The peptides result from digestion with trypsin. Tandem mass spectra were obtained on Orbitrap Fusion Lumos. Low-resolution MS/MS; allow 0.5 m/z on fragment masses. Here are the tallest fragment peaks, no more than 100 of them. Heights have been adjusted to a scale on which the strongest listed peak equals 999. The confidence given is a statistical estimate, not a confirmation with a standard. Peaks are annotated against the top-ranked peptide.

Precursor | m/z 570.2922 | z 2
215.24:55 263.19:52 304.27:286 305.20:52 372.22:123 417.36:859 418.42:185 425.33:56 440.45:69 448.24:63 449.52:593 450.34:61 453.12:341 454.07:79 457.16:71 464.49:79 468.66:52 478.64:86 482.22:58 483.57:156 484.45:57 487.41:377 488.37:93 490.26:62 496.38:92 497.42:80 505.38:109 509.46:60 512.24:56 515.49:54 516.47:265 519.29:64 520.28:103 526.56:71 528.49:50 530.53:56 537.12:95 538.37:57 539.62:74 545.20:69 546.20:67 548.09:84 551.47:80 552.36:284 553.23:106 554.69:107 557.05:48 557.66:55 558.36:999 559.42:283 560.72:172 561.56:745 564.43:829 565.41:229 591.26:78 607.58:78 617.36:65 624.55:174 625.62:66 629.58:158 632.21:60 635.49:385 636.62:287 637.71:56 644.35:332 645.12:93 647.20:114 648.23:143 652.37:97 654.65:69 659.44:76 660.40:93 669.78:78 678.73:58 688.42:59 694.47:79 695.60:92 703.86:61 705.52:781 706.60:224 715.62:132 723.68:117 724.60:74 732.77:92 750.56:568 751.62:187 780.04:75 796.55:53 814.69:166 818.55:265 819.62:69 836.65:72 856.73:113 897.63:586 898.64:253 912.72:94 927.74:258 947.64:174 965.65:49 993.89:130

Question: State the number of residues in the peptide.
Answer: 9 residues.

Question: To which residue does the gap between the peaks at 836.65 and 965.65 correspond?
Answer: They sit 129.00 apart, and that matches glutamate (E) (residue mass 129.04).

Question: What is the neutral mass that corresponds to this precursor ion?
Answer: Take the m/z, subtract 1.00728, multiply what remains by 2, and you get 1138.570 Da.

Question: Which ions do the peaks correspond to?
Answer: {"304.27": "y2+ +ER", "417.36": "y3+ +L", "564.43": "y4+ +F", "635.49": "y5+ +A", "750.56": "y6+ +D", "897.63": "y7+ +F", "449.52": "y7++", "505.38": "b4+", "836.65": "b7+ +AFL", "965.65": "b8+ +E", "617.36": "y5-H2O+", "372.22": "b3-H2O+", "487.41": "b4-H2O+", "558.36": "b5-H2O+", "705.52": "b6-H2O+", "818.55": "b7-H2O+", "947.64": "b8-H2O+", "215.24": "a2+", "561.56": "parent-H2O++", "418.42": "y3+ isotope", "488.37": "b4-H2O+ isotope", "559.42": "b5-H2O+ isotope", "565.41": "y4+ isotope", "706.60": "b6-H2O+ isotope", "751.62": "y6+ isotope", "819.62": "b7-H2O+ isotope", "898.64": "y7+ isotope"}

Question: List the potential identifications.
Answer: EIFDAFLER (confidence 99%)